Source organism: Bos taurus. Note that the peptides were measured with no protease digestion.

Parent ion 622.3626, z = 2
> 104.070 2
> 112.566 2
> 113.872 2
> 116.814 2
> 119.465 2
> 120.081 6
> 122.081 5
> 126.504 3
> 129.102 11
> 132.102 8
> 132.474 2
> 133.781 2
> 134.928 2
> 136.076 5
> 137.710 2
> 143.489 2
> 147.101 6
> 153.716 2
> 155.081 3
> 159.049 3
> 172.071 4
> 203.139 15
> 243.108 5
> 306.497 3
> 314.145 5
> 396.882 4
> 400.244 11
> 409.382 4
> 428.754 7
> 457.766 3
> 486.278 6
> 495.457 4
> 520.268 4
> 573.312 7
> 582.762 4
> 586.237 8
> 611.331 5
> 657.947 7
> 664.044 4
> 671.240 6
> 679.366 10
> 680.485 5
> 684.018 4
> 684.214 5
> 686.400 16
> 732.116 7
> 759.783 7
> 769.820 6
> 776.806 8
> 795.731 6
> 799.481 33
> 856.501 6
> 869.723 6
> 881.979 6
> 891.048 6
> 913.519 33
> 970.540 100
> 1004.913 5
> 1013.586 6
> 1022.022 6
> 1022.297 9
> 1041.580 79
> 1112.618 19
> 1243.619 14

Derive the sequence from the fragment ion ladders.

The precursor m/z of 622.3626 at charge 2+ translates to a neutral mass of 1242.711 Da.

b ions in order from the N-terminus, measured from a proton (1.007):
b? 573.312: +572.305 = a stretch that the mass alone does not identify
b? 686.400: +113.088 = L/I
b? 799.481: +113.081 = L/I
b? 856.501: +57.020 = G
b? 913.519: +57.018 = G
b? 970.540: +57.021 = G
b? 1041.580: +71.040 = A
b? 1112.618: +71.038 = A
Mass difference, last b ion to MH+ minus H2O: 113.09 = L/I

Sequence with mass gaps: <gap 572.305>LLGGGAAL. I and L are not distinguished.

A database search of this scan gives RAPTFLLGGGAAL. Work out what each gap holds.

572.305: RAPTF, 572.307 by calculation
Total: 1242.708 Da calculated, 1242.711 Da from the precursor.

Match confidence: confident
Peak annotations: 120.081 imm(F); 132.102 y1; 172.071 GGG internal; 203.139 y2; 243.108 GGGA internal; 400.244 b7^2; 428.754 b8^2; 573.312 b5; 686.400 b6; 799.481 b7; 856.501 b8; 913.519 b9; 970.540 b10; 1013.586 a11; 1041.580 b11; 1112.618 b12